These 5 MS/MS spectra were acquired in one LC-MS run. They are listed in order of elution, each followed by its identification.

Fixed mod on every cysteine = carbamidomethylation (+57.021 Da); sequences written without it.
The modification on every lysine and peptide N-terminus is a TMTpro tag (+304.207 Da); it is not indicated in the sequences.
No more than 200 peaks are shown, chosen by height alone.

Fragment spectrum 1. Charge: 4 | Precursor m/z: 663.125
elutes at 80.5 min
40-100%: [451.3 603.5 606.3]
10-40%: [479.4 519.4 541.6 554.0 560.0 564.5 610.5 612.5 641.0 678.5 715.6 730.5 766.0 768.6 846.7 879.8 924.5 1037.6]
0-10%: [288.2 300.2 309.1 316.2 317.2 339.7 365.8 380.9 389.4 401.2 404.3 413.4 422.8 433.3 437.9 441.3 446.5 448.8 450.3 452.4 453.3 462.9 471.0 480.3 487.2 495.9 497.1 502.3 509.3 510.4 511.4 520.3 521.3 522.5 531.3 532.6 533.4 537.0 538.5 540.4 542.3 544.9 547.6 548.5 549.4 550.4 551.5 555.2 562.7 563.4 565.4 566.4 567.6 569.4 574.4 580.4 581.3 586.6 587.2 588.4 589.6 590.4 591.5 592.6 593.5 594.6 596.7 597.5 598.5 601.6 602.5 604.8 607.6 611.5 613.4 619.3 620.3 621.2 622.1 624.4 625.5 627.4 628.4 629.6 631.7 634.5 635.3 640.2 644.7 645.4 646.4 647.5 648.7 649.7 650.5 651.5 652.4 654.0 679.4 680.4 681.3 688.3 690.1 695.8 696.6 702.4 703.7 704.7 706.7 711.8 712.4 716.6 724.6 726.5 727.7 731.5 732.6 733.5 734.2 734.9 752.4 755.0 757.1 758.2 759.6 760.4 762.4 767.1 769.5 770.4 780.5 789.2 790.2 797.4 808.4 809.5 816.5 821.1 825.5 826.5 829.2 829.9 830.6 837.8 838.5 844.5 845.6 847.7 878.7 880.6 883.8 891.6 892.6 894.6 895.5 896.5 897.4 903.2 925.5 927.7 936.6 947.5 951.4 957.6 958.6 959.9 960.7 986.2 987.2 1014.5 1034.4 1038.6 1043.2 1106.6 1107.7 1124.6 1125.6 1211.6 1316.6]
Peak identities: 451.3 y1, 479.4 b6^2+, 610.5 y8^2+, 766.0 b11^2+, 715.6 b10^2+ or y10-H2O^2+, 846.7 y12^2+, 879.8 b13^2+, 678.5 y3, 564.5 y2, 730.5 b4, 560.0 y7^2+, 495.9 y6^2+, 452.4 y1 iso1, 986.2 b15^2+, 844.5 b5, 957.6 b6, 679.4 y3 iso1, 731.5 b4 iso1, 845.6 b5 iso1, 565.4 y2 iso1, 891.6 y5, 1316.6 b9, 958.6 b6 iso1, 892.6 y5 iso1
Top hit: QSPINIDEDLTQVNVNLK isolated at M+1 (99%)
PTMs: only the fixed ones; Elemental formula: C103[13C]14H196N26[15N]4O38; From protein: Receptor-type tyrosine-protein phosphatase zeta (PTPRZ1, P23471)

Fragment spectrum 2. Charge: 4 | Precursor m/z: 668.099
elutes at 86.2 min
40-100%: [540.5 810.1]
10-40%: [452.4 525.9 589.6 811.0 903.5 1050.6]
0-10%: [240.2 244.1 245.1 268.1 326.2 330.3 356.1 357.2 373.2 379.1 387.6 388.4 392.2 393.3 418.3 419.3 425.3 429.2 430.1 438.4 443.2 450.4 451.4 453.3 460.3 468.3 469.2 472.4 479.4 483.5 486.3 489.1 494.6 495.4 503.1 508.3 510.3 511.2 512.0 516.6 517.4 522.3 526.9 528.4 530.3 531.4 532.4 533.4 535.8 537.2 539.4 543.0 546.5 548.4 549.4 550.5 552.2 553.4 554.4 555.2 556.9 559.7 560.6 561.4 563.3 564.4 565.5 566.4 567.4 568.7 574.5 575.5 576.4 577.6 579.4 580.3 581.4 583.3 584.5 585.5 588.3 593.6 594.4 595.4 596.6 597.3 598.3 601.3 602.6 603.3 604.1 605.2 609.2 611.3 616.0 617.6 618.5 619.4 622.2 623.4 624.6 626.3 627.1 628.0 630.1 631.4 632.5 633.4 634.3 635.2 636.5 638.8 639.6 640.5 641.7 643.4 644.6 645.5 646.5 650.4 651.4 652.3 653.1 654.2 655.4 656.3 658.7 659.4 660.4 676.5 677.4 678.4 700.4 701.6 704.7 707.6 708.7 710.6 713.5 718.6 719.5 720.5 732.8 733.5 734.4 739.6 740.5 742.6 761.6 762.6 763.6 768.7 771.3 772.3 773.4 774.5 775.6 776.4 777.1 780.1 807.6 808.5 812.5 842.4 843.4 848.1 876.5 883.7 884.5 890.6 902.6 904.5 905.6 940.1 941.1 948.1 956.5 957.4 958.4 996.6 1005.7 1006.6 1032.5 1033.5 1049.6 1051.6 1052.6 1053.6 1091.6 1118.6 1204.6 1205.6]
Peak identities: 810.1 y15^2+, 540.5 y15^3+, 903.5 b5, 1050.6 b6, 525.9 b6^2+, 589.6 y16^3+, 452.4 b5^2+, 883.7 y16^2+, 1051.6 b6 iso1, 904.5 b5 iso1, 761.6 y14^2+, 659.4 b3, 676.5 y12^2+, 451.4 y12^3+, 632.5 y17^3+, 531.4 b2, 584.5 y10^2+, 774.5 b4, 1005.7 y18^2+, 532.4 b2 iso1, 775.6 b4 iso1, 660.4 b3 iso1
Top hit: LLQDEFPGIPSPLDAAVECHR isolated at M+1 (99%)
PTMs: only the fixed ones; Elemental formula: C112[13C]7H187N29[15N]2O36S; From protein: Hemopexin (HPX, P02790)

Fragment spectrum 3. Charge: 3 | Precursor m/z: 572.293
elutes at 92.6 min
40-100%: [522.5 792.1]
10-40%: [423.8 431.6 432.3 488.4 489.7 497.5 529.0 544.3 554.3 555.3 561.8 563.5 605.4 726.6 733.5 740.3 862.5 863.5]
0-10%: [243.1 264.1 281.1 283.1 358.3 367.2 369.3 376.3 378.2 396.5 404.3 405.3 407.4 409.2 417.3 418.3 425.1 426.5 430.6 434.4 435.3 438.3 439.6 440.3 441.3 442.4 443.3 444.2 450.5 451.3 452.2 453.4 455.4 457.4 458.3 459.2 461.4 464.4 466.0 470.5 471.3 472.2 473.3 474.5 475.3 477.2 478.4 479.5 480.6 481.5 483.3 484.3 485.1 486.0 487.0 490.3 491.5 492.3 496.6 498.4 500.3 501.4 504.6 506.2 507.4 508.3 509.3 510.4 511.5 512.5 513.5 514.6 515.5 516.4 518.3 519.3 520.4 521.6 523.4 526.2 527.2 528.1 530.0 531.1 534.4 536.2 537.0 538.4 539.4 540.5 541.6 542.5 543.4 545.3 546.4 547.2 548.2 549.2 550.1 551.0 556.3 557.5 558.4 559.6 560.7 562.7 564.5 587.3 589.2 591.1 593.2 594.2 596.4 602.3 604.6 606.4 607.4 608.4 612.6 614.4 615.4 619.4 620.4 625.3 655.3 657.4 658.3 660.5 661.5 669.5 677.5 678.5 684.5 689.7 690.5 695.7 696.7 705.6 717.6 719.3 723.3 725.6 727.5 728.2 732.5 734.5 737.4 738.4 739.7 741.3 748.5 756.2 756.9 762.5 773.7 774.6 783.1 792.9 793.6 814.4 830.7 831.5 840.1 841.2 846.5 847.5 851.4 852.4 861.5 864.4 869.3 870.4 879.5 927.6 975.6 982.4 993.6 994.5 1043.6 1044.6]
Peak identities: 792.1 b11^2+, 488.4 b6^2+, 726.6 b10^2+, 423.8 b5^2+, 733.5 b4, 605.4 b8^2+, 561.8 b7^2+, 740.3 y6, 593.2 y5, 506.2 y4, 869.3 y7, 975.6 b6, 846.5 b5, 620.4 b3, 734.5 b4 iso1, 507.4 y4 iso1, 741.3 y6 iso1, 378.2 y3, 982.4 y8, 404.3 b1, 594.2 y5 iso1, 870.4 y7 iso1, 847.5 b5 iso1
Top hit: VDTILEFSQNMN (90%)
PTMs: only the fixed ones; Elemental formula: C68[13C]7H120N16[15N]2O25S; From protein: Exportin-1 (XPO1, O14980)

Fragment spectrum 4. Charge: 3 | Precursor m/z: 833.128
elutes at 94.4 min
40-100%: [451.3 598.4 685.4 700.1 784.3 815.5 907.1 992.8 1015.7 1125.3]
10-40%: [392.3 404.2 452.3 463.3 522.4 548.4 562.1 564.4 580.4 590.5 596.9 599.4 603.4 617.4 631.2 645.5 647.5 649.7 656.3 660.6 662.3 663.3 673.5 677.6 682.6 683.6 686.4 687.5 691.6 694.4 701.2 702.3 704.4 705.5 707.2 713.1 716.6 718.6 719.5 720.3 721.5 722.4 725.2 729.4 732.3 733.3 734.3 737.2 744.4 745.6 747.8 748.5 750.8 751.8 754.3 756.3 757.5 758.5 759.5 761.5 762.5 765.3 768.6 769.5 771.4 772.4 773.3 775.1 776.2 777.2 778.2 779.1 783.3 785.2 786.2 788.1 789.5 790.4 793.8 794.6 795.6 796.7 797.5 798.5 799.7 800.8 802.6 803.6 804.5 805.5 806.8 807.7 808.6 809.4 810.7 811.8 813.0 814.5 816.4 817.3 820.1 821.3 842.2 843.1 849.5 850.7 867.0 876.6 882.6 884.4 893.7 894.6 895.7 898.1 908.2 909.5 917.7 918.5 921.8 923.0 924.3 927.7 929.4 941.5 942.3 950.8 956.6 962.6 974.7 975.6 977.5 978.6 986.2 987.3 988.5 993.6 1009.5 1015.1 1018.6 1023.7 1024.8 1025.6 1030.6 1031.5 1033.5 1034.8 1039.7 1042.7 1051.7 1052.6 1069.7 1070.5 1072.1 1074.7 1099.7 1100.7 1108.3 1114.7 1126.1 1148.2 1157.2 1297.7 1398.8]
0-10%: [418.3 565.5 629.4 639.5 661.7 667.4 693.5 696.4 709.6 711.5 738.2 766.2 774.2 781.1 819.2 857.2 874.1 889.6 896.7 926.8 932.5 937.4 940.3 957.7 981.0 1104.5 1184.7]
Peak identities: 451.3 y1, 907.1 b15^2+, 685.4 y3, 700.1 b11^2+, 598.4 y2, 814.5 y4, 950.8 b16^2+, 463.3 b2, 786.2 b13^2+, 1015.1 b17-H2O^2+, 771.4 y11^2+, 686.4 y3 iso1, 452.3 y1 iso1, 1099.7 y7, 1297.7 b10, 392.3 b1, 1042.7 y6, 599.4 y2 iso1, 1069.7 b8, 1100.7 y7 iso1, 617.4 b4, 956.6 b7, 1070.5 b8 iso1, 1398.8 b11, 1184.7 b9
Top hit: SAPGPLELDLTGDLESFK (99%)
PTMs: only the fixed ones; Elemental formula: C100[13C]14H183N21[15N]4O36; From protein: Rho GDP-dissociation inhibitor 1 (ARHGDIA, P52565)

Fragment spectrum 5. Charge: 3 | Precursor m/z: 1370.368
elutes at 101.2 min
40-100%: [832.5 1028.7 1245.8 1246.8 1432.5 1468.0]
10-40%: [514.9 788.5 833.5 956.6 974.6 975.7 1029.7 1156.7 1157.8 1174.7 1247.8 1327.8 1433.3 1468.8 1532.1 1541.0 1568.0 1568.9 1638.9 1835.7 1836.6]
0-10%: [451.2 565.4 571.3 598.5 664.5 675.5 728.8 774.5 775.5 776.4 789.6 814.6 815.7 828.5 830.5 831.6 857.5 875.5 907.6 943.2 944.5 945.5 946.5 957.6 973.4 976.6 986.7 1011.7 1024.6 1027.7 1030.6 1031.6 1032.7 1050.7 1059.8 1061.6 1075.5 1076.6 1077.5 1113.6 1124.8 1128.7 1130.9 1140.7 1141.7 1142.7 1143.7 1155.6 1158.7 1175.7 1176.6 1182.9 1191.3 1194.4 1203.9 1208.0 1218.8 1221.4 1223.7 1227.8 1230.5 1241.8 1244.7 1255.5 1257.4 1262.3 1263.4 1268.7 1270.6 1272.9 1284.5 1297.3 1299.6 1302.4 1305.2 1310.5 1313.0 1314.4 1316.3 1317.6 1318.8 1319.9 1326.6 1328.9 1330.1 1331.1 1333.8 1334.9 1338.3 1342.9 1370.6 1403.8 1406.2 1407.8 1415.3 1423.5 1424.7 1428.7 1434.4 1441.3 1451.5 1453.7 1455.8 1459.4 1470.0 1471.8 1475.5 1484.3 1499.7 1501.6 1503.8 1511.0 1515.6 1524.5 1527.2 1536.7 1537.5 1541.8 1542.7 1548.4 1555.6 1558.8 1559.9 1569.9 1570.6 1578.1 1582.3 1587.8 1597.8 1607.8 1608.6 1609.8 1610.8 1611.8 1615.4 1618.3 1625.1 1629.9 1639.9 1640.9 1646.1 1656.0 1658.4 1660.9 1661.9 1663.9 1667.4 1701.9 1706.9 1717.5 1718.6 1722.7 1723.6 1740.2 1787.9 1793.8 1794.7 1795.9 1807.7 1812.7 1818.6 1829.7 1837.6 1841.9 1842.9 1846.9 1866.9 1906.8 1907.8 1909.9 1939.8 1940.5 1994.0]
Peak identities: 1245.8 b9, 1432.5 y23^2+, 1028.7 y7, 832.5 y5, 1468.0 y24^2+, 1246.8 b9 iso1, 1568.0 y26^2+, 1156.7 b8-H2O, 974.6 b6, 1029.7 y7 iso1, 1541.0 b25^2+, 1174.7 b8, 514.9 y7^2+, 833.5 y5 iso1, 956.6 b6-H2O, 1327.8 y10, 1157.8 b8-H2O iso1, 975.7 b6 iso1, 1532.1 b25-H2O^2+ or b25-NH3^2+, 1638.9 b27^2+, 788.5 b4, 1141.7 y8, 775.5 y4, 907.6 y14^2+, 943.2 y15^2+, 1175.7 b8 iso1, 1142.7 y8 iso1, 1061.6 b7, 1328.9 y10 iso1, 565.4 y2, 875.5 b5, 1227.8 b9-H2O, 1455.8 y11, 776.4 y4 iso1, 1701.9 b13, 789.6 b4 iso1, 1471.8 b11
Top hit: LQELSVSLAPEDDCFQSAGDWQGELPVGPLNK isolated at M+1 (99%)
PTMs: only the fixed ones; Elemental formula: C169[13C]14H285N41[15N]4O59S; From protein: Formin-1 (FMN1, Q68DA7)

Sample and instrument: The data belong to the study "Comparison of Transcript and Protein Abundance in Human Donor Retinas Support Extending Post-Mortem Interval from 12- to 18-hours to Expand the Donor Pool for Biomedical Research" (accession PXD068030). Taxon: Homo sapiens. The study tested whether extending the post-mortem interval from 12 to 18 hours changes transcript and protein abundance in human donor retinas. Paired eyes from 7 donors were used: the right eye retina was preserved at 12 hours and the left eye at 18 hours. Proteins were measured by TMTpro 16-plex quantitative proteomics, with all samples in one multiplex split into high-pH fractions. Conditions of this sample: material: retina (macular punch inferior to fovea); mixed in multiplex: post-mortem interval 12 h and 18 h, 7 donors; fraction: high pH fraction 27% acetonitrile. Protein cleavage by trypsin. Measured on Orbitrap Eclipse (CID). Fragment m/z values are accurate only to about 0.5.